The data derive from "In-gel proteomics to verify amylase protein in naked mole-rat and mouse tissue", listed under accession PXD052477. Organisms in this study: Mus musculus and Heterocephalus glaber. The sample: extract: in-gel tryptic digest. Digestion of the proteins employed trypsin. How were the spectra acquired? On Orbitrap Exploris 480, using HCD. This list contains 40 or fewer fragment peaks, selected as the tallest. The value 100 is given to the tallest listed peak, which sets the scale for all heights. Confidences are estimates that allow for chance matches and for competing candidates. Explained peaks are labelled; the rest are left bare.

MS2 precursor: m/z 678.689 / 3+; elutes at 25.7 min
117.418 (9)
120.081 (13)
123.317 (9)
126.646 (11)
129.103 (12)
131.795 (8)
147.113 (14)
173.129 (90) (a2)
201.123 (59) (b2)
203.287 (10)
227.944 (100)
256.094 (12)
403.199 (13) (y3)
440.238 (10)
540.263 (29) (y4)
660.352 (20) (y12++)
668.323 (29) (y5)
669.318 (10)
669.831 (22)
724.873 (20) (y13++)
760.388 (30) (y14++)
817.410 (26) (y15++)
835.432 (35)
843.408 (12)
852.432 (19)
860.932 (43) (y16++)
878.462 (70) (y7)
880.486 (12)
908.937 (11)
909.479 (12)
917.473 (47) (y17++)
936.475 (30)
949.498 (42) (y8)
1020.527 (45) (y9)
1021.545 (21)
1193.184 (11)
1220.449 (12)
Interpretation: SLLSNAEGNKAAPIQHNNR
Probability: 99%
Competing matches: none found
Calculated mass: 2033.0402 Da | Share of listed intensity explained: 58% | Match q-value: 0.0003 | Protein: Carbonic anhydrase (Ca1, A0AAX6ST34) | Position in protein: 243-261 | Observed mass: 2033.045 Da | Order taken from the database: S1-L2, G8-K10, P13-I14, N17-R19